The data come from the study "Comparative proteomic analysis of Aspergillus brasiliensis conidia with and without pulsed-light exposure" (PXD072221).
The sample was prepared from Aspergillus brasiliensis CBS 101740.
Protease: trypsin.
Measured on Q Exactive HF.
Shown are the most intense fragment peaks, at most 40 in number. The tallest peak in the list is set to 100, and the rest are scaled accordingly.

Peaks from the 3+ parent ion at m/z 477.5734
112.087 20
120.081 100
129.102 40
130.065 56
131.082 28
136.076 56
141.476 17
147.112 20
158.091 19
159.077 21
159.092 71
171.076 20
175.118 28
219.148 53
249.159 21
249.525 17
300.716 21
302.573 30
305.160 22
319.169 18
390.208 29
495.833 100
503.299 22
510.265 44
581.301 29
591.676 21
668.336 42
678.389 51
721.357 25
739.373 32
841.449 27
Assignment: FVSTAWASASTFR (prob. 0.90)
Mods: none
Molecular formula: C66H95N17O19
Calculated monoisotopic mass: 1429.6990 Da
Precursor mass error: -0.4 ppm
Matched intensity: 49%
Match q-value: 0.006
Source protein: Catalase-peroxidase (katG, A0A1L9UU10)
Protein positions: 484-496
Species: Aspergillus brasiliensis
Observed mass: 1429.698 Da
Order not shown by the fragments: F1-W6, S10-F12
Explained peaks:
175.118 → y1 +R
510.265 → y4 +STF
581.301 → y5 +A
668.336 → y6 +S
739.373 → y7 +A
158.091 → y1-NH3
305.160 → y2-NH3
721.357 → y7-H2O
219.148 → a2
131.082 → int AS-CO
159.077 → int AS
112.087 → Imm-R-NH3
120.081 → Imm-F
159.092 → Imm-W